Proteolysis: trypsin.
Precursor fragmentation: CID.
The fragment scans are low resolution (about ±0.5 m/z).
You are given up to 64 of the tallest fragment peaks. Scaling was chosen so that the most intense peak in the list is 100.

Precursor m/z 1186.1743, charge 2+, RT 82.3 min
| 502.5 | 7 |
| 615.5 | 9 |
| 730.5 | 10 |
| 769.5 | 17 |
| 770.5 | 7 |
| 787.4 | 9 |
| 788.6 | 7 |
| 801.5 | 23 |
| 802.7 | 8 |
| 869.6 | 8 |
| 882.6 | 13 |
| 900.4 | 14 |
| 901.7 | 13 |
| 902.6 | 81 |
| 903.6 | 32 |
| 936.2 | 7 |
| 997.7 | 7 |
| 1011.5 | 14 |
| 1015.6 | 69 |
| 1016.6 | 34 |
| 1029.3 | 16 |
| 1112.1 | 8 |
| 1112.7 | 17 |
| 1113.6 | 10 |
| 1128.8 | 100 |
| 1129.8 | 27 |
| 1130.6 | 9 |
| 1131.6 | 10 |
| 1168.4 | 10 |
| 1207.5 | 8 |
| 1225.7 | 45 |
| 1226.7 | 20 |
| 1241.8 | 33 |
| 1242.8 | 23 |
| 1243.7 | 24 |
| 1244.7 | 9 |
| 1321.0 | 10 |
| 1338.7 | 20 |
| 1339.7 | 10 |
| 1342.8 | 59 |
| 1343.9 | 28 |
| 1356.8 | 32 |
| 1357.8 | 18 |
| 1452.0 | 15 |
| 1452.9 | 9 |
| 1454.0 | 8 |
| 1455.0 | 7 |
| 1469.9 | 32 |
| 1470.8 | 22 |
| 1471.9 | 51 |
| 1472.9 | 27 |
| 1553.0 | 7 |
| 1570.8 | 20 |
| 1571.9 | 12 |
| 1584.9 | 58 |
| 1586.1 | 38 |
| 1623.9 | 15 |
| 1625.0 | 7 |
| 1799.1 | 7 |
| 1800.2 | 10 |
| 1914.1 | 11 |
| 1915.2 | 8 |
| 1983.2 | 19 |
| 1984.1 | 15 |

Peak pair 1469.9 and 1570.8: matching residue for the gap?
The residue matching the gap of 100.9 is threonine (T), residue mass 101.0.

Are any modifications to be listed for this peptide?
No, none.

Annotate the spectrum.
502.5 -> y4; 615.5 -> y5; 730.5 -> y6; 769.5 -> b8-H2O; 770.5 -> b8-H2O 13C; 787.4 -> b8; 801.5 -> y7; 802.7 -> y7 13C; 882.6 -> b9-H2O; 900.4 -> b9 or y16(2+); 902.6 -> y8; 903.6 -> y8 13C; 997.7 -> y9-H2O; 1011.5 -> b10-H2O; 1015.6 -> y9; 1016.6 -> y9 13C; 1112.7 -> b11-H2O; 1113.6 -> b11-H2O 13C; 1128.8 -> y10; 1129.8 -> y10 13C; 1225.7 -> b12-H2O; 1226.7 -> b12-H2O 13C; 1241.8 -> y11; 1242.8 -> y11 13C; 1243.7 -> b12; 1244.7 -> b12 13C; 1338.7 -> b13-H2O; 1339.7 -> b13-H2O 13C; 1342.8 -> y12; 1343.9 -> y12 13C; 1356.8 -> b13; 1357.8 -> b13 13C; 1469.9 -> b14; 1470.8 -> b14 13C; 1471.9 -> y13; 1472.9 -> y13 13C; 1553.0 -> b15-H2O; 1570.8 -> b15; 1571.9 -> b15 13C; 1584.9 -> y14; 1586.1 -> y14 13C; 1623.9 -> b16-H2O; 1625.0 -> b16-H2O 13C; 1799.1 -> y16; 1914.1 -> y17; 1915.2 -> y17 13C; 1983.2 -> b19; 1984.1 -> b19 13C

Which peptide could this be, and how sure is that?
1. TGEGIDTLLETIILTADILELK (0.90)

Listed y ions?
y4, y5, y6, y7, y8, y9, y10, y11, y12, y13, y14, y16 and y17.

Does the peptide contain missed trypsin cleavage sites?
None were missed.

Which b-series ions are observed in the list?
b8, b12, b13, b14, b15 and b19.

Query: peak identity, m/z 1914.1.
The peak at m/z 1914.1 is y17: the last 17 residues (DTLLETIILTADILELK), charge 1+.